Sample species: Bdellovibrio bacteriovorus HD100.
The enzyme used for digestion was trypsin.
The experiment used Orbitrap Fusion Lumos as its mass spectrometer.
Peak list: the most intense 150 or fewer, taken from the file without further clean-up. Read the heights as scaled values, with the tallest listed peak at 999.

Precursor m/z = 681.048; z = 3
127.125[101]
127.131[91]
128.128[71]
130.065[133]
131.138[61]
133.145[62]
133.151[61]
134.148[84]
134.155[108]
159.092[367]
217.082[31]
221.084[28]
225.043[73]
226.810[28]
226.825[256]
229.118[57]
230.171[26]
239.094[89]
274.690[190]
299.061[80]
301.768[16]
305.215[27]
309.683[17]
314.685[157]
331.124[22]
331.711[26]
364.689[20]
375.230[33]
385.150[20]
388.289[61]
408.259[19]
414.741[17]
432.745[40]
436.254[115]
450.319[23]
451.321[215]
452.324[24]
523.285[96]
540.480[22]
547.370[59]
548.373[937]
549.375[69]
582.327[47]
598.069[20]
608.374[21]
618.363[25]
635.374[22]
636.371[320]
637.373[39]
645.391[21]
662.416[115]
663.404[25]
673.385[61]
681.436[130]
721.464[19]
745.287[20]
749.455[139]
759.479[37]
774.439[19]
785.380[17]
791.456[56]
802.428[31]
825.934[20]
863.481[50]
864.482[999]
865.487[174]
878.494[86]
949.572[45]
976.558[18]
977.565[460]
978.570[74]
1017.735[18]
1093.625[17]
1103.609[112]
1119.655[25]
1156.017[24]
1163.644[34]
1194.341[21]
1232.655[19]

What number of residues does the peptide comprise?
Peptide length = 12 residues.

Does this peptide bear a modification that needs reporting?
Yes, report a TMTpro tag on the N-terminus and a TMTpro tag on K12.

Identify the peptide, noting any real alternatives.
(+304.21)-MSLLDLWSENPK(+304.21)
Probability correct: 99%

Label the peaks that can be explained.
127.125,tag reporter
127.131,tag reporter
128.128,tag reporter
131.138,tag reporter
133.145,tag reporter
133.151,tag reporter
134.148,tag reporter
134.155,tag reporter
159.092,immonium W
217.082,internal SE
229.118,internal LD
274.690,y2++
305.215,tag ion
331.124,internal SEN
331.711,y3++
408.259,a1
436.254,b1
451.321,y1
452.324,y1 isotope
523.285,b2
548.373,y2
549.375,y2 isotope
608.374,a3
618.363,b3-H2O
636.371,b3
637.373,b3 isotope
645.391,y3-NH3
662.416,y3
721.464,a4
749.455,b4
774.439,y4-NH3
791.456,y4
864.482,b5
865.487,b5 isotope
878.494,y5
949.572,a6
977.565,b6
978.570,b6 isotope
1163.644,b7

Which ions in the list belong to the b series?
b1, b2, b3, b4, b5, b6 and b7.

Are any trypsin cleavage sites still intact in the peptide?
None.

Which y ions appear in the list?
y1, y2, y3, y4 and y5.

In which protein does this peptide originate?
Hydantoin utilization protein (hyuA, Q6MP10), residues 329 to 340.